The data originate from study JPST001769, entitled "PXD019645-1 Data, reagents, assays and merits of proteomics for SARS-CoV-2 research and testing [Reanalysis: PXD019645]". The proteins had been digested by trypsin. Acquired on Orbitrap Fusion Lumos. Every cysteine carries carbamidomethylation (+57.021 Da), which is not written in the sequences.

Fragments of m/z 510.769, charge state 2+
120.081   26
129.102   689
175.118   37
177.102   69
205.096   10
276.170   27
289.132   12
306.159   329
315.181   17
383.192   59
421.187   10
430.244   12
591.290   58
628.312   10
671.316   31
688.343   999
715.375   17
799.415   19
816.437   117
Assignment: GFKPGLDMR - 99%
PTMs: none
Molecular formula: C45H73N13O12S
Cleavages seen: 6 of 8
Measured neutral mass: 1019.523 Da
Residues the ladder does not order: G1-F2, G5-L6
Explained peaks:
imm. F: 120.08
y(1): 175.12
a(2): 177.10
b(2): 205.10
int. FK: 276.17
y(2)-NH3: 289.13
y(2): 306.16
b(3)-H2O: 315.18
int. PGLD: 383.19
y(3): 421.19
b(4): 430.24
y(5): 591.29
y(6)-NH3: 671.32
y(6): 688.34
b(7): 715.38
y(7)-NH3: 799.42
y(7): 816.44